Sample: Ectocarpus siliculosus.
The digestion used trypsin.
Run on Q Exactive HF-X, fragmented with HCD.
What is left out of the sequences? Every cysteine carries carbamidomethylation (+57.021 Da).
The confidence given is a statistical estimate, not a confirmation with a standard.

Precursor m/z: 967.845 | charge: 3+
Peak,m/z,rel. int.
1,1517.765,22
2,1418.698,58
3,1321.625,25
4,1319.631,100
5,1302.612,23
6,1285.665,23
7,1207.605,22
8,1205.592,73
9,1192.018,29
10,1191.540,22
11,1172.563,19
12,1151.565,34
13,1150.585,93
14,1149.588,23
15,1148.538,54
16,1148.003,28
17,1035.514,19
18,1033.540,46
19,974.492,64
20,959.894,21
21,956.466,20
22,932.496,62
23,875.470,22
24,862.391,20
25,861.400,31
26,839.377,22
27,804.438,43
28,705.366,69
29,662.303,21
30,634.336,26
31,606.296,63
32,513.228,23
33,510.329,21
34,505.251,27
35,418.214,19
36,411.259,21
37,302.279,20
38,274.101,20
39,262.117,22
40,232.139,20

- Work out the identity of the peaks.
  - 232.14: y2
- 274.10: GDT internal
- 411.26: PTLV internal
- 418.21: y3
- 505.25: y4
- 510.33: PTLVV internal
- 606.30: y5
- 662.30: b7
- 705.37: y6
- 804.44: y7
- 861.40: b9
- 875.47: y8
- 932.50: y9
- 956.47: b10-H2O
- 974.49: b10
- 1033.54: y10
- 1205.59: y12
- 1285.67: b13
- 1302.61: y13-NH3
- 1319.63: y13
- 1418.70: y14
- 1517.77: y15

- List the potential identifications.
  AAESFGVQALPTLVVVNGDTGAVVTSWGR (confidence 0.99)

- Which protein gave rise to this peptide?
  Thioredoxin domain-containing protein (Esi_0021_0053, D7FR43), residues 132 to 160.

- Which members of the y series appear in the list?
  y2, y3, y4, y5, y6, y7, y8, y9, y10, y12, y13, y14 and y15.

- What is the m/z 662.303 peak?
  m/z 662.303, ion b7, the first 7 residues (AAESFGV), charge 1+.